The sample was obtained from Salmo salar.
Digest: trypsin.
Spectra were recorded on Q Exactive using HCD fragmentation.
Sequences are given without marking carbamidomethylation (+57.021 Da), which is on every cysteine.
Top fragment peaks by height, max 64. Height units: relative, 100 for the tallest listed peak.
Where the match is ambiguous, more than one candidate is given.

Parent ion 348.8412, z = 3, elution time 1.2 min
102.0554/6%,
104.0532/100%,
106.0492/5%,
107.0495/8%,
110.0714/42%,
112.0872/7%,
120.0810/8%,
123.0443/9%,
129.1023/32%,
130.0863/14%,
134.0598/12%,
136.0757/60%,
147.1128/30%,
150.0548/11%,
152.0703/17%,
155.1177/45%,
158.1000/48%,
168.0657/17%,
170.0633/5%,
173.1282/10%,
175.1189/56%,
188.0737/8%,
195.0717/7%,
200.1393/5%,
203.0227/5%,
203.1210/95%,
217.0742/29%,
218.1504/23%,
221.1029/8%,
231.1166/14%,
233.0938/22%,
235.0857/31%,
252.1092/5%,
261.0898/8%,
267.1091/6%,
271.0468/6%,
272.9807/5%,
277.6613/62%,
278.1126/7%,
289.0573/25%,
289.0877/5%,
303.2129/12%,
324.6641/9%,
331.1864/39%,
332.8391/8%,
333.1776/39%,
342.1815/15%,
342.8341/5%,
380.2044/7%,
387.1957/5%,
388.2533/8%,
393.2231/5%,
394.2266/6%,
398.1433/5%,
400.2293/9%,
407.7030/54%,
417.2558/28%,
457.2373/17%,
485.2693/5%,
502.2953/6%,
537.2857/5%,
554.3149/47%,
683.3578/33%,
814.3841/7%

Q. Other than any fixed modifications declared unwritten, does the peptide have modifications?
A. None to report.

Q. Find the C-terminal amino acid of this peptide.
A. Arginine, written R.

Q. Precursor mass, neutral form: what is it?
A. (m/z − 1.00728) × 3 = 1043.502 Da.

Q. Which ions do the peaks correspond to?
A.
175.1189 y_1 +R
303.2129 y_2 +K
417.2558 y_3 +N
554.3149 y_4 +H
277.6613 y_4++
683.3578 y_5 +E
342.1815 y_5++
407.7030 y_6++ +M
457.2373 y_7++ +V
231.1166 b_2 +MV
400.2293 y_3-NH3
537.2857 y_4-NH3
333.1776 y_5-H2O++
203.1210 a_2
342.8341 p-H2O+++
233.0938 int ME-CO
252.1092 int HN
261.0898 int ME
267.1091 int EH
380.2044 int HNK
102.0554 immonium E
104.0532 immonium M
110.0714 immonium H
112.0872 immonium R-NH3

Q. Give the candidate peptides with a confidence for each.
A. MVMEHNKR 0.99

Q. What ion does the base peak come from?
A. Ion immonium M is the peak at m/z 104.0532: the immonium ion of methionine.